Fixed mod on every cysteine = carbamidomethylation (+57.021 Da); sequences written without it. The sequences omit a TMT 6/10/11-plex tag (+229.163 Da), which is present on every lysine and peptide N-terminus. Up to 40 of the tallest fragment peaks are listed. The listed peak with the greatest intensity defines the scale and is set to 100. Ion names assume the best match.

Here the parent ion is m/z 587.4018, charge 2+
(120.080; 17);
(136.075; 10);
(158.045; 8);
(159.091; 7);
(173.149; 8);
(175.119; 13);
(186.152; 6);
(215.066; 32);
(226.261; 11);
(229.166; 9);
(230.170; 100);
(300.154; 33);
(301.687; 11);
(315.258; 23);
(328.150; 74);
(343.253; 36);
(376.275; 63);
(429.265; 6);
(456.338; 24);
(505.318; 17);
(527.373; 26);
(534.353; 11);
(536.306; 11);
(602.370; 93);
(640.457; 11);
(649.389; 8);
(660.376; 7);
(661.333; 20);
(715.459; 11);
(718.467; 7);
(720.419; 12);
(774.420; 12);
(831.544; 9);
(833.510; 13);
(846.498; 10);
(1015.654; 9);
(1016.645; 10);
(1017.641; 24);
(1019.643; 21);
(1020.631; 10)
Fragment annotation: y1 +K 376.275; y5 718.467; y6 +L 831.544; b1 +L 343.253; b2 +L 456.338; b3 +A 527.373; b4 +L 640.457; a1 315.258; tag ion 230.170
Putative peptide: LLALSAK 95%
Monoisotopic mass: 1172.7898 Da
Precursor mass error: -0.7 ppm
Explained intensity: 35%
Protein: Fanconi anemia core complex-associated protein 100 (FAAP100, Q0VG06)
Protein positions: 420-426
Protein's organism: Homo sapiens

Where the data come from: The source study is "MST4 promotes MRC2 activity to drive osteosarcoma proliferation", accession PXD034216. Sample organism: Homo sapiens. Sample conditions: strain: SaOS-2; material: osteosarcoma cells; tmt mix: MST4 overexpression and empty vector control, three replicates each. Enzyme used for proteolysis: trypsin. These are HCD spectra acquired on Orbitrap Fusion.